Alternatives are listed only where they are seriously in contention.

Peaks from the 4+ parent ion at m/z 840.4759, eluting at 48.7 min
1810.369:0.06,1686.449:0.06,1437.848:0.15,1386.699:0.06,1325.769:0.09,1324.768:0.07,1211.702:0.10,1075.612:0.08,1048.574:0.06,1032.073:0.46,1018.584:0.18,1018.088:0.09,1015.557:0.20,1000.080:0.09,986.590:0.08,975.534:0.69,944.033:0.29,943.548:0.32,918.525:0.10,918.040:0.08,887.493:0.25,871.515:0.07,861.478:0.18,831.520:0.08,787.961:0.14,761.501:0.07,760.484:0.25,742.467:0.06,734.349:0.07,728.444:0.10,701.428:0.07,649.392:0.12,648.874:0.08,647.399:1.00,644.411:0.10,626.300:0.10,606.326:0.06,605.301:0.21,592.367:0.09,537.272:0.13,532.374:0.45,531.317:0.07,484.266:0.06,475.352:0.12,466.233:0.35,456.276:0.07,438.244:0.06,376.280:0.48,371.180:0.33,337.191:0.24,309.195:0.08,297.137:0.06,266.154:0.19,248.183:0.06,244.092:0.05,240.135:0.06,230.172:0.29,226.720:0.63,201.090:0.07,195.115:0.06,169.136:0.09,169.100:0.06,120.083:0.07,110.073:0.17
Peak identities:
  376.280 y1
  475.352 y2
  532.374 y3
  647.399 y4
  760.484 y5
  831.520 y6
  648.874 y11²⁺
  1018.088 y17²⁺
  943.548 y25³⁺
  531.317 b3
  644.411 b4
  701.428 b5
  887.493 b7
  1015.557 b8
  1211.702 b10
  1324.768 b11
  1437.848 b12
  787.961 b13²⁺
  861.478 b14²⁺
  918.040 b15²⁺
  975.534 b16²⁺
  1032.073 b17²⁺
  169.100 internal PA
  195.115 internal PP
  201.090 internal AE
  240.135 internal PAA
  244.092 internal DQ
  266.154 internal PPA
  337.191 internal PPAA
  466.233 internal PPAAE
  537.272 internal PPAAEA
  110.073 imm H
  230.172 whole tag
  1018.584 y17²⁺+i
  1325.769 b11+i
Best hit: [+229.1629]-GIMLGADQPVILHM[+15.9949]LDIPPAAEALN[+0.9840]GVK[+229.1629]
ID confidence: very strong, 99%
Other possibilities: none in contention
Mods: a TMT 6/10/11-plex tag on the N-terminus, oxidation on M14, deamidation on N25 and a TMT 6/10/11-plex tag on K28
Formula: C145[13C]8H254N34[15N]2O43S2
Theoretical neutral mass: 3357.8446 Da
Precursor error: +8.9 ppm
Explained intensity: 69%
Backbone bonds with an ion: 19 of 27
Order not shown by the fragments: G1-M3, A6-D7, P9-V10, P18-E22

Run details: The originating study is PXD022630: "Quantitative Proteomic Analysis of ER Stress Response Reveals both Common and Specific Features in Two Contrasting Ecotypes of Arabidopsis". The sample was taken from Arabidopsis thaliana. Experimental condition: material: whole seedlings. The proteins were cleaved with trypsin. Which instrument and fragmentation? Q Exactive and HCD.